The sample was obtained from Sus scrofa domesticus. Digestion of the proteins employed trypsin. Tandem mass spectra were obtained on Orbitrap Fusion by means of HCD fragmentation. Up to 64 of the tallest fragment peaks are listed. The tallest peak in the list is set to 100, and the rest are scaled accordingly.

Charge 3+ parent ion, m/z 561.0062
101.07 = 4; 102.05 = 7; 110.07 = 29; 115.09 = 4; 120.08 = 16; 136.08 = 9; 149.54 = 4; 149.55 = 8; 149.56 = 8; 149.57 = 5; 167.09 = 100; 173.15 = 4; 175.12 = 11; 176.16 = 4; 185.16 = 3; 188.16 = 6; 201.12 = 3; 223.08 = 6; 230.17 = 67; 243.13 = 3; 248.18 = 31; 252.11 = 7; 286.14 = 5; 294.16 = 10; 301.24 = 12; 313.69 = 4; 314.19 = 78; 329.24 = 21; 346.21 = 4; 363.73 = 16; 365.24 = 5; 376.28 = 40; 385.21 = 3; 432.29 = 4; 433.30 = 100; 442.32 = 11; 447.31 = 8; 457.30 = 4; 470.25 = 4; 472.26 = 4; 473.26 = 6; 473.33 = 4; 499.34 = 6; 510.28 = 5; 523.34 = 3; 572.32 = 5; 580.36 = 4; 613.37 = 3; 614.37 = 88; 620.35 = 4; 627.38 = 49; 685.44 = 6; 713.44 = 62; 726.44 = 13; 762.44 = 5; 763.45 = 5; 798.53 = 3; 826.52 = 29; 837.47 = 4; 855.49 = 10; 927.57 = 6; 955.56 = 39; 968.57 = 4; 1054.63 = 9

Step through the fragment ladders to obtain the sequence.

Precursor (3+) at m/z 561.0062: neutral mass 1679.997 Da.

The y ions, taken from the C-terminus, build up from water plus a proton (19.018):
y1 376.28: +357.26 = K(+229.16)
y2 433.30: +57.02 = G
y3 627.38: +194.08 = H(+57.02)
y4 726.44: +99.06 = V
y5 855.49: +129.05 = E
y6 968.57: +113.08 = L/I
Going from the last y ion to the whole peptide (MH+): 712.43 = an unread stretch

b series, reading in from the N-terminus, initial value a proton (1.007):
b1 329.24: +328.23 = V with the terminal +229.16
b2 442.32: +113.08 = L/I
b3 499.34: +57.02 = G
b4 614.37: +115.03 = D
b5 713.44: +99.07 = V
b6 826.52: +113.08 = L/I
b7 955.56: +129.04 = E
b8 1054.63: +99.07 = V
The gap from the last b ion to the whole peptide (MH+, less water) is 608.36, which corresponds to an unread stretch

Matched peptide: (+229.16)-VLGDVIEVH(+57.02)GK(+229.16). Calculated mass: 1679.998 Da. The steps do not tell L from I, so the letters chosen there are not shown by the ladders.

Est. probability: 0.90
Peak identities:
immonium E	102.05
immonium H	110.07
cleaved tag	230.17
IE internal	243.13
H(+57.02)G internal	252.11
LGD internal	286.14
VH(+57.02) internal	294.16
a1	301.24
y3 2+	314.19
b1	329.24
y4 2+	363.73
y1	376.28
LGDV internal	385.21
y2	433.30
b2	442.32
b3	499.34
b4	614.37
y9 2+	620.35
y3	627.38
a5	685.44
b5	713.44
y4	726.44
a6	798.53
b6	826.52
y5-H2O	837.47
y5	855.49
a7	927.57
b7	955.56
y6	968.57
b8	1054.63